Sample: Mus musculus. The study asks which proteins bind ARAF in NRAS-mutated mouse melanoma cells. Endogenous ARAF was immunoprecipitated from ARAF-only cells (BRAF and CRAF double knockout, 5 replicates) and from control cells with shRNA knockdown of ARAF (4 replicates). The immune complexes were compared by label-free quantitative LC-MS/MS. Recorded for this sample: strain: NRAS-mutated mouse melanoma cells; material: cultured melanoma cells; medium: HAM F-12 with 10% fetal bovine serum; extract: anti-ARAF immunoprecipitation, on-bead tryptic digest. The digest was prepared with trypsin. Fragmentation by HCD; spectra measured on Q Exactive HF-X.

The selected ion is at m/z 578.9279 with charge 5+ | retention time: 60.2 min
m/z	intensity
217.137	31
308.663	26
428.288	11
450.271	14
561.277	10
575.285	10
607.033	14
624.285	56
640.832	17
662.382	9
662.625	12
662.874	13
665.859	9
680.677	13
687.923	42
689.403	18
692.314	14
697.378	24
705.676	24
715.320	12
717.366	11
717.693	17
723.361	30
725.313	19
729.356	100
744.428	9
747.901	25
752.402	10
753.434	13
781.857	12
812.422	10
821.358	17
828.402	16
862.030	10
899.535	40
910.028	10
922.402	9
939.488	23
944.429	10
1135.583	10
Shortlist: {"MISGRPAMDIPPIHPGMIPPKPLIRR": "possible"}
Neutral mass: 2889.603 Da
Identified fragments:
a2: 217.137
y16+++: 607.033
y12++: 687.923
Likely interfering peptide: FQREMETLEDHPIFNPAIK (4+, m/z 579.54): y4 428.288, b4 561.277, y6 689.403, b5 692.314, b6 821.358, y8 899.535, b7 922.402